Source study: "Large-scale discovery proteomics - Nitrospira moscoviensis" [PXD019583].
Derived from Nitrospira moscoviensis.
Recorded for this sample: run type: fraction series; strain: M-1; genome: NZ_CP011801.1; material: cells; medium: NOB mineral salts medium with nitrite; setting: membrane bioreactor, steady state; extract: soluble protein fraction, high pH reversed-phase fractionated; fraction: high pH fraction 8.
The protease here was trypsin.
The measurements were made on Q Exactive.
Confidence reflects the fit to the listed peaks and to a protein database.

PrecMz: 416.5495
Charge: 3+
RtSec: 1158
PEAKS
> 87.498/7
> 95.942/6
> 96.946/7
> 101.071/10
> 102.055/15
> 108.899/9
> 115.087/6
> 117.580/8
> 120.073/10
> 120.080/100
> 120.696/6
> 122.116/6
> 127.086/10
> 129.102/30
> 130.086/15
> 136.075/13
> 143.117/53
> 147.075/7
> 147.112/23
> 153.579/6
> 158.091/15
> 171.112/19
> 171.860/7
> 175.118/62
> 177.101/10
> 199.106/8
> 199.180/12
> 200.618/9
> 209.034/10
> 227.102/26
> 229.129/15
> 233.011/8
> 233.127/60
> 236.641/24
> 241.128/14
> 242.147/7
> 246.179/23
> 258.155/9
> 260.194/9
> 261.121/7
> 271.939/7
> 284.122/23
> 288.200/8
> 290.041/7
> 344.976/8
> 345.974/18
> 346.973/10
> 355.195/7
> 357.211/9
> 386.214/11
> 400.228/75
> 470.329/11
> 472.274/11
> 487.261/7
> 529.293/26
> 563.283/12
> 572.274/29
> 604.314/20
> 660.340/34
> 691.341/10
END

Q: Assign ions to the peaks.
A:
* 120.080 = imm(F)
* 129.102 = y1-18
* 572.274 = b5
* 529.293 = y5
* 236.641 = y4^2
* 246.179 = y2
* 284.122 = int(GPE)
* 147.112 = y1
* 130.086 = y1-17
* 102.055 = imm(E)
* 241.128 = b2-17
* 472.274 = y4
* 386.214 = b3
* 101.071 = imm(Q)
* 258.155 = b2
* 357.211 = y3-18

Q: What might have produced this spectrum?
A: TRQEGFGPEVK, near certain, 99%

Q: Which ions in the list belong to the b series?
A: b2, b3 and b5.

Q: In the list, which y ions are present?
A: y1, y2, y4 and y5.